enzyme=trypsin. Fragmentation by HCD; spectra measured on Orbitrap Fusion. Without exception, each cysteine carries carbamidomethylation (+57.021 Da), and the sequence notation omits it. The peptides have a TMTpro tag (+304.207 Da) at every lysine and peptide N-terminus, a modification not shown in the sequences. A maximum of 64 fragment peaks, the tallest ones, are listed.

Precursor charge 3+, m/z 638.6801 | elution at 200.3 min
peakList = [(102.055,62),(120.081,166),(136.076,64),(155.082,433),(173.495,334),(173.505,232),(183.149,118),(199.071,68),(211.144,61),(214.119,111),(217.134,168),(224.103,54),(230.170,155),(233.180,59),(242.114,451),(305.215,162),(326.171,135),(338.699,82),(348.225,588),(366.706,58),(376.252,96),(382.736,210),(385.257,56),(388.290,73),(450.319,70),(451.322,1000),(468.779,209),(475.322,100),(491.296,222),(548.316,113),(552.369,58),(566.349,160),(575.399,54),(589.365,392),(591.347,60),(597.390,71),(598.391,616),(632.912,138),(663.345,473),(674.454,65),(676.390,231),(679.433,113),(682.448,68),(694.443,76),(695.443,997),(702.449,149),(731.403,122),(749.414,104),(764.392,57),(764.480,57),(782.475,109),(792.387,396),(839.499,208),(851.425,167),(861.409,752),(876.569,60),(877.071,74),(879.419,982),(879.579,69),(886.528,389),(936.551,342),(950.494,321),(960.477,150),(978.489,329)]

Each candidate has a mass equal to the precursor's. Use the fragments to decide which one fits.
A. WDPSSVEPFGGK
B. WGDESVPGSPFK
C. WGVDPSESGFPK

B - WGDESVPGSPFK. How many b and y ions match? 2 for A, 14 for B and 6 for C.

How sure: 99%
Peak labels:
451.32: y1
598.39: y2
695.44: y3
348.23: y3(2+)
782.48: y4
839.50: y5
936.55: y6
468.78: y6(2+)
491.30: b1
548.32: b2
663.35: b3
792.39: b4
879.42: b5
978.49: b6
382.74: y4-H2O(2+)
861.41: b5-H2O
960.48: b6-H2O
764.39: a4
851.43: a5
950.49: a6
155.08: int PG
224.10: int PGS-H2O
242.11: int PGS
102.06: imm(E)
120.08: imm(F)
305.22: cleaved tag